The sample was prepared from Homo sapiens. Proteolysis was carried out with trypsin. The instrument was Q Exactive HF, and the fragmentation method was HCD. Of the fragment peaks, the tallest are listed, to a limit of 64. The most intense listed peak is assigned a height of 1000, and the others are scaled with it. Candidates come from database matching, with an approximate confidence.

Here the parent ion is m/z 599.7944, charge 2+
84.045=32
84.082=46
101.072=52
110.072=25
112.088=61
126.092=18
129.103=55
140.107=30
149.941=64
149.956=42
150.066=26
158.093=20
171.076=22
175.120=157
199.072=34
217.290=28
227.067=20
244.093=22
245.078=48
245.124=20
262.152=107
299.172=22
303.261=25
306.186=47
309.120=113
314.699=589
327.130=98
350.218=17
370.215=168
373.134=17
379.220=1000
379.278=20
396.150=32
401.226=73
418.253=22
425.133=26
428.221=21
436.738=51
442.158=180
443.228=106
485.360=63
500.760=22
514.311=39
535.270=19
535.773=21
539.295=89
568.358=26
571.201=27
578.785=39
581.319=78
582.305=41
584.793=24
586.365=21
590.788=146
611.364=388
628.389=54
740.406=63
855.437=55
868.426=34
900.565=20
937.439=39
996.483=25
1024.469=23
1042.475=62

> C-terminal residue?
Arginine, i.e. R.

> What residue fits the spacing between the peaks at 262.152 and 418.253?
The spacing comes out at 156.101. That corresponds to arginine (R), residue mass 156.101.

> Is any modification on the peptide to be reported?
Yes. Present: cyclisation to pyroglutamate on the N-terminus.

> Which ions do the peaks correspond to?
y1+ +R = 175.120, y2+ +S = 262.152, y3+ +R = 418.253, y5+ +PL = 628.389, y5++ = 314.699, y6++ +E = 379.220, y7++ +D = 436.738, y8++ +Q = 500.760, b2+ +[-17.0265]-QS = 199.072, b3+ +Q = 327.130, b4+ +D = 442.158, b5+ +E = 571.201, b8+ +PLR = 937.439, b9+ +S = 1024.469, y1-NH3+ = 158.093, y2-NH3+ = 245.124, y3-NH3+ = 401.226, y4-NH3+ = 514.311, y5-NH3+ = 611.364, y5-NH3++ = 306.186, y6-NH3+ = 740.406, y6-H2O++ = 370.215, y7-NH3+ = 855.437, y7-NH3++ = 428.221, y9-H2O++ = 535.270, b3-H2O+ = 309.120, b4-NH3+ = 425.133, a1+ = 84.045, a2+ = 171.076, a9+ = 996.483, precursor-H2O++ = 590.788, internal DE-H2O = 227.067, internal QD = 244.093, internal DE = 245.078, internal QDE = 373.134, imm. Q = 101.072, imm. R-NH3 = 112.088, y9-H2O++ isotope = 535.773

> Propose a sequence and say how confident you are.
1) [-17.0265]-QSQDEPLRSR (confident)